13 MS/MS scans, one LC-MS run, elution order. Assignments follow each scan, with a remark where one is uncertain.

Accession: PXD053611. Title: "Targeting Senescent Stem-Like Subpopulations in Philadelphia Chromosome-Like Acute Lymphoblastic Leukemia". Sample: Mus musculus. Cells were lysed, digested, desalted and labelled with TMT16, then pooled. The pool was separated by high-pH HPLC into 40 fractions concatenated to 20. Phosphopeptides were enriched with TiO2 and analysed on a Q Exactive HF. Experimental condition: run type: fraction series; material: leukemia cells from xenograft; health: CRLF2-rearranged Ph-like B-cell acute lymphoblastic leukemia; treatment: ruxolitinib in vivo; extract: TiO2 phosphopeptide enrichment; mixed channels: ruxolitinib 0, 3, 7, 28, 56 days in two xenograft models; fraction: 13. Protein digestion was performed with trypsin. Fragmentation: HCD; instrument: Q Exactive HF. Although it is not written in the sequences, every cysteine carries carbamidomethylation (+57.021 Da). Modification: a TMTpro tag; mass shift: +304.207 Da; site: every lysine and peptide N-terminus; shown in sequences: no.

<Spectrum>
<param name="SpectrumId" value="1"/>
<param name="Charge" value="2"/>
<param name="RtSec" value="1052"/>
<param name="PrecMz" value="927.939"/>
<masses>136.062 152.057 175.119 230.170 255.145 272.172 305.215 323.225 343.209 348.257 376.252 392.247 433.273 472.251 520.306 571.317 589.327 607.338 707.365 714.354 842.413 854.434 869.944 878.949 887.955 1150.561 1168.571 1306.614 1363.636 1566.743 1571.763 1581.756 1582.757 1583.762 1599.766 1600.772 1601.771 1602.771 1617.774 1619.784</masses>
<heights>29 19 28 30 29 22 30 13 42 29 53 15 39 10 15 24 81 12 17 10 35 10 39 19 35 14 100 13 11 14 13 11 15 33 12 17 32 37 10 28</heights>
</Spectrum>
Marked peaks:
175.12  y1 +R
272.17  y2 +P
343.21  y3 +A
472.25  y4 +E
714.35  y6 +QN
842.41  y8 +GA
1168.57  y11 +PTQ
376.25  b1 +A
433.27  b2 +G
520.31  b3 +S
255.15  y2-NH3
1150.56  y11-H2O
589.33  b4-H3PO4
348.26  a1
878.95  prec-H3PO4 2+
305.22  whole tag
Proposed peptides:
#1 AGSS[+79.9663]PTQGAQNEAPR [fairly high, 90%]
#2 AGSSPT[+79.9663]QGAQNEAPR [very low, 5%]
The site of the modification is ambiguous.
Formula: C66[13C]7H121N22[15N]2O30P
Theoretical neutral mass: 1853.8594 Da

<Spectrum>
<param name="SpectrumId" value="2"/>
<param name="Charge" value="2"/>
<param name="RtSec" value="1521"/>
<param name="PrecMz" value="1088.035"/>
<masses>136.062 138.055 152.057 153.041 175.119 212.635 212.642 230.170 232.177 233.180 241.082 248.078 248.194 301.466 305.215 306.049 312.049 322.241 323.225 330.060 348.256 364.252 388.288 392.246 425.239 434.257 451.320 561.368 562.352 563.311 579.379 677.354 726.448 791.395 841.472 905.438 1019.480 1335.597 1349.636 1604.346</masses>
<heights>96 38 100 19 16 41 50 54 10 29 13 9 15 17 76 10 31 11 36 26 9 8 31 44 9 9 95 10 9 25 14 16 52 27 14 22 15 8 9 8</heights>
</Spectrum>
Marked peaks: no assignments
Proposed peptides: none found

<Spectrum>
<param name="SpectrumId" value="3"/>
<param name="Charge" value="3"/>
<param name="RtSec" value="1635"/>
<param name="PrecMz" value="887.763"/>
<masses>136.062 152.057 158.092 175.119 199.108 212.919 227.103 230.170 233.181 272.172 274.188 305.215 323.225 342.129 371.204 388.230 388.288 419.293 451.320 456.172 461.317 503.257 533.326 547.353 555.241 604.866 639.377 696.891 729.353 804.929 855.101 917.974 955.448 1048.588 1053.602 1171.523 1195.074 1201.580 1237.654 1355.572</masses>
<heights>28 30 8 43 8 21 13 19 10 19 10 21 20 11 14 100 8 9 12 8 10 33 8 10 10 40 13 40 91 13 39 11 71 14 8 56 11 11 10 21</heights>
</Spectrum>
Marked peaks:
175.12  y1 +R
274.19  y2 +V
388.23  y3 +N
503.26  y4 +D
729.35  y6 +PE
955.45  y8 +PE
1171.52  y10 +SE
461.32  b1 +R
547.35  b4 2+ +KAE
604.87  b5 2+ +D
158.09  y1-NH3
371.20  y3-NH3
1355.57  y12-H3PO4
639.38  b6-H3PO4 2+
696.89  b7-H3PO4 2+
804.93  b9-H3PO4 2+
917.97  b11-H3PO4 2+
855.10  prec-H3PO4 3+
199.11  int. EP-CO
227.10  int. EP
342.13  int. PED
456.17  int. PEDN
555.24  int. PEDNV
305.22  whole tag
Proposed peptides:
#1 RKAEDS[+79.9663]DSEPEPEDNVR [high, 99%]
Formula: C94[13C]14H176N27[15N]4O44P
Theoretical neutral mass: 2660.2576 Da

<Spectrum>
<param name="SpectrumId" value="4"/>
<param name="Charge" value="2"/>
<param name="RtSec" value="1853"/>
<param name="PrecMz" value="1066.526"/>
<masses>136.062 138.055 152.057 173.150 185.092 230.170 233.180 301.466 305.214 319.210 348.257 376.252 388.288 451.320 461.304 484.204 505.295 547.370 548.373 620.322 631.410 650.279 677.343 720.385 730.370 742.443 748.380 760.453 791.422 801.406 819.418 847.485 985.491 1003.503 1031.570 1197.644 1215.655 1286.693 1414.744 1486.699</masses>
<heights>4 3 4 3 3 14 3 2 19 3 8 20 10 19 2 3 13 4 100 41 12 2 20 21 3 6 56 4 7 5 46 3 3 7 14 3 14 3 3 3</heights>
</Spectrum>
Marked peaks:
451.32  y1 +K
548.37  y2 +P
376.25  b1 +A
505.30  b2 +E
620.32  b3 +D
677.34  b4 +G
748.38  b5 +A
819.42  b6 +A
1003.50  b8 +PS
631.41  y3-H3PO4
760.45  y4-H3PO4
847.49  y5-H3PO4
1031.57  y7-H3PO4
1215.66  y9-H3PO4
1286.69  y10-H3PO4
1414.74  y12-H3PO4
730.37  b5-H2O
801.41  b6-H2O
985.49  b8-H2O
1486.70  b13-H3PO4
348.26  a1
720.39  a5
791.42  a6
185.09  int. PS
305.21  whole tag
Proposed peptides:
#1 AEDGAAPSPSSET[+79.9663]PK [fairly high, 90%]
#2 AEDGAAPSPSS[+79.9663]ETPK [very low, 5%]
The site of the modification is ambiguous.
Formula: C75[13C]14H145N18[15N]4O35P
Theoretical neutral mass: 2131.0331 Da

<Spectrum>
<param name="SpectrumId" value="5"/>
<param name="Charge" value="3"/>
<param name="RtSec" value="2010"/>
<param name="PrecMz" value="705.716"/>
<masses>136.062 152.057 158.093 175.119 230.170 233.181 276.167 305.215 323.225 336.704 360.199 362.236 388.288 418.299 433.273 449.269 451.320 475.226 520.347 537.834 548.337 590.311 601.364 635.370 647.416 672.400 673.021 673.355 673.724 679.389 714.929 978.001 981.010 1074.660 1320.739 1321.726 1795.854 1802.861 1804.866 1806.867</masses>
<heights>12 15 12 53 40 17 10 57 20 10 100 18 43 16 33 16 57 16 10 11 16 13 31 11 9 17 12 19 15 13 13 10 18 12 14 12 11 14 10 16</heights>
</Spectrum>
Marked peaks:
451.32  y1 +K
1320.74  y9
362.24  b1 +G
449.27  b2 +S
548.34  b3 +V
635.37  b4 +S
647.42  y3-NH3
520.35  a3
305.22  whole tag
Proposed peptides:
#1 GSVSCPTCQAVGRK [fairly high, 90%]
Formula: C75[13C]14H153N23[15N]4O27S2
Theoretical neutral mass: 2114.1222 Da

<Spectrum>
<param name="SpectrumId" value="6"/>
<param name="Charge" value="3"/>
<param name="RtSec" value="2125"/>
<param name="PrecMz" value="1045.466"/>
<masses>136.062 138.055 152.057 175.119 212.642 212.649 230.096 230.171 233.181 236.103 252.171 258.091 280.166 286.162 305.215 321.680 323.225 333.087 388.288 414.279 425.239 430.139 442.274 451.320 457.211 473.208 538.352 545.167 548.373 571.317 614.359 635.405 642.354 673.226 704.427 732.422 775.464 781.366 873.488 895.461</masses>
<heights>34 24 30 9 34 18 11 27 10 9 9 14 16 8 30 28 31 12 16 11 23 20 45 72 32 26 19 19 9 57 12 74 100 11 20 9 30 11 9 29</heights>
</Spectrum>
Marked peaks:
451.32  y1 +K
538.35  y2 +S
635.41  y3 +P
442.27  b1 +H
571.32  b2 +E
286.16  b2 2+
642.35  b3 +A
321.68  b3 2+
704.43  y4-H3PO4
775.46  y5-H3PO4
781.37  y12-H3PO4 2+
895.46  b6-H3PO4
414.28  a1
614.36  a3
230.10  int. PC-CO
258.09  int. PC
333.09  int. CGD
430.14  int. PCGD
545.17  int. PCGDD
673.23  int. PCGDDQ
305.22  whole tag
Proposed peptides:
#1 HEAPSS[+79.9663]PLSGQPCGDDQNAS[+79.9663]PSK [medium, 70%]
#2 HEAPS[+79.9663]SPLSGQPCGDDQNAS[+79.9663]PSK [very low, 15%]
#3 HEAPSSPLS[+79.9663]GQPCGDDQNAS[+79.9663]PSK [very low, 5%]
The site of the modification is ambiguous.

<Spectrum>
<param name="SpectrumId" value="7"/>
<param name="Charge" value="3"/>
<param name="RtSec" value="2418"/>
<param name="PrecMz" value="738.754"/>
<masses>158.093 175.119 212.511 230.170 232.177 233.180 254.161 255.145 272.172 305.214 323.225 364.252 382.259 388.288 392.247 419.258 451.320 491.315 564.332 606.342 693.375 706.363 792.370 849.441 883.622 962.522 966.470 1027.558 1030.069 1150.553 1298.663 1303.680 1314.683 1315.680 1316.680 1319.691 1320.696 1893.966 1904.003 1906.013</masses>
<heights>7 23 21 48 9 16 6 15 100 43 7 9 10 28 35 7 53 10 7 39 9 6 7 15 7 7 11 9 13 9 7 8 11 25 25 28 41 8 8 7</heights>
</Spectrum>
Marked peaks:
451.32  y1 +K
883.62  y2 +K
392.25  b1 +S
491.32  b2 +V
606.34  b3 +D
693.38  b4 +S
966.47  b7 +SGE
1150.55  b9-H2O
364.25  a1
305.21  whole tag
Proposed peptides:
#1 SVDSSGETTYKK [high, 99%]
Formula: C78[13C]21H163N17[15N]6O32
Theoretical neutral mass: 2213.2361 Da

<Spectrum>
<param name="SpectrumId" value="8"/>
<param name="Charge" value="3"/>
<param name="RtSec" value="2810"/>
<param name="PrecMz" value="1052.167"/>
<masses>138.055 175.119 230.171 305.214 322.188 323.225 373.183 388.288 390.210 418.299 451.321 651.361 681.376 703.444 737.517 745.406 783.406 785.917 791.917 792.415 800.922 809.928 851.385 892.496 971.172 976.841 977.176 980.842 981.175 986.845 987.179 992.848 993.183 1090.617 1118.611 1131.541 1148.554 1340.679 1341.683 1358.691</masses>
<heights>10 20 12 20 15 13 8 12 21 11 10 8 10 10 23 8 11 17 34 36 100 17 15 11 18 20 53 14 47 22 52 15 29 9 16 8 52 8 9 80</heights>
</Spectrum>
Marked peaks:
175.12  y1 +R
390.21  y3 +NT
851.39  y8
1148.55  y11 +PTV
1358.69  y13 +PL
418.30  b1 +L
703.44  b3 +RE
1118.61  b7
681.38  b9 2+ +SR
373.18  y3-NH3
1340.68  y13-H2O
1090.62  a7
305.21  whole tag
1341.68  y13-H2O isotope
Proposed peptides:
#1 LREQGTESRSS[+79.9663]T[+79.9663]PLPTVSSSAENTR [low, 50%]
#2 LREQGTESRS[+79.9663]ST[+79.9663]PLPTVSSSAENTR [very low, 30%]
#3 LREQGTESRS[+79.9663]S[+79.9663]TPLPTVSSSAENTR [very low, 5%]
The site of the modification is ambiguous.

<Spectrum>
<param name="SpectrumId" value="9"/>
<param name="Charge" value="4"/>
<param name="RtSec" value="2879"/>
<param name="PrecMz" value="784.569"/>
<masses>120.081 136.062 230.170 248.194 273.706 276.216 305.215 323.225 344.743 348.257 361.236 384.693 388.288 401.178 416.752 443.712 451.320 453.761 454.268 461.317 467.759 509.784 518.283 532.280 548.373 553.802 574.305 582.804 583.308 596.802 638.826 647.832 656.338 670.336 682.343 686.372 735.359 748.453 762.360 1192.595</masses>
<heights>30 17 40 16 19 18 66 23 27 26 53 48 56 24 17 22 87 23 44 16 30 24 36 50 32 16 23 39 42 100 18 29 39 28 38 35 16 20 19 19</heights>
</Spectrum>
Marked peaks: no assignments
Proposed peptides: unidentified

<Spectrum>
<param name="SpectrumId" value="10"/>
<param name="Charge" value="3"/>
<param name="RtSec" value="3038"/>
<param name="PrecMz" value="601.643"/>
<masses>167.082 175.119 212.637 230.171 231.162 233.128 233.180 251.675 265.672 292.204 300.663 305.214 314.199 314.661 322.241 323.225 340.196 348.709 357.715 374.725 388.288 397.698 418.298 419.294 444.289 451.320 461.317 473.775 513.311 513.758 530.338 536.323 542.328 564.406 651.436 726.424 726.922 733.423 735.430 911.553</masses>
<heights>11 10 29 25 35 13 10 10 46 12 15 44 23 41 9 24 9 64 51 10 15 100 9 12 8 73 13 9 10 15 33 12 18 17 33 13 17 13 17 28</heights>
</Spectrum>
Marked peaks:
451.32  y1 +K
564.41  y2 +L
651.44  y3 +S
911.55  y5 +PY
461.32  b1 +R
231.16  b1 2+
314.66  b2 2+ +S[+79.9663]
530.34  b2-H3PO4
265.67  b2-H3PO4 2+
314.20  b3-H3PO4 2+
397.70  b4-H3PO4 2+
305.21  whole tag
Proposed peptides:
#1 RS[+79.9663]PS[+79.9663]PYSLK [high, 98%]
Formula: C62[13C]14H127N15[15N]4O26P2
Theoretical neutral mass: 1801.9026 Da

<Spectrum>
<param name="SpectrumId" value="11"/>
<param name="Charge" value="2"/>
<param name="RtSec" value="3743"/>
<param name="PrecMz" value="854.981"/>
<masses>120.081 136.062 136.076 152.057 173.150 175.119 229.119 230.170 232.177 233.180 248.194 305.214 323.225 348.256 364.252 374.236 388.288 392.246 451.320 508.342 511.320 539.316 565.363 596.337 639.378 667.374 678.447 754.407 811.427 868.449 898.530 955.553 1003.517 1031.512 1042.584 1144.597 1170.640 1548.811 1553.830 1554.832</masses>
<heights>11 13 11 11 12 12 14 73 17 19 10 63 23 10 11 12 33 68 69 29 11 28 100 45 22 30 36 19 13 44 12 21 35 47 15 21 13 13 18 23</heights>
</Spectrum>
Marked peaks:
451.32  y1 +K
508.34  y2 +G
565.36  y3 +G
678.45  y4 +I
898.53  y6 +GY
955.55  y7 +G
1042.58  y8 +S
1170.64  y10 +GA
392.25  b1 +S
539.32  b2 +F
596.34  b3 +G
667.37  b4 +A
754.41  b5 +S
811.43  b6 +G
868.45  b7 +G
1031.51  b8 +Y
1144.60  b9 +I
364.25  a1
511.32  a2
639.38  a4
1003.52  a8
120.08  imm F
136.08  imm Y
305.21  whole tag
Proposed peptides:
#1 SFGASGGYIGGK [high, 99%]
Formula: C65[13C]14H123N15[15N]4O22
Theoretical neutral mass: 1707.9441 Da

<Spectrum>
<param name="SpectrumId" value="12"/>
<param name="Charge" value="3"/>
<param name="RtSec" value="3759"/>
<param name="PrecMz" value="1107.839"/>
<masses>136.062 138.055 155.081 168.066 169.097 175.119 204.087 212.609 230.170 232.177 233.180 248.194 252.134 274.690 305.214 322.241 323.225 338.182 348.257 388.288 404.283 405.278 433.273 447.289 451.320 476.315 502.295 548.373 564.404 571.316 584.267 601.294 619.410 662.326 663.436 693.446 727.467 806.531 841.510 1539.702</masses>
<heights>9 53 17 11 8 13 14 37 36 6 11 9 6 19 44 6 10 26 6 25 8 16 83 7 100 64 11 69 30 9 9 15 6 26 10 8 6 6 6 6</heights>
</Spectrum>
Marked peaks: no assignments
Proposed peptides: no confident match

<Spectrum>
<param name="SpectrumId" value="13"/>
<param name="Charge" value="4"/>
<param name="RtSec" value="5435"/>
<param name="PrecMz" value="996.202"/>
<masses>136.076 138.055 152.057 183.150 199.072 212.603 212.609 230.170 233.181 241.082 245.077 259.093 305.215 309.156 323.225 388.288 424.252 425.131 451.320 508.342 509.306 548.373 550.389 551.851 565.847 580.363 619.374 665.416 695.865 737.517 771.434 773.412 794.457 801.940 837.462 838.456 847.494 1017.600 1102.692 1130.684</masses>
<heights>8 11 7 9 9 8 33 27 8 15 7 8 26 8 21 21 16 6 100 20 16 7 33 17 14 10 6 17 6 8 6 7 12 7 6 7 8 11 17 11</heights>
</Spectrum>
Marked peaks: no assignments
Proposed peptides: unassigned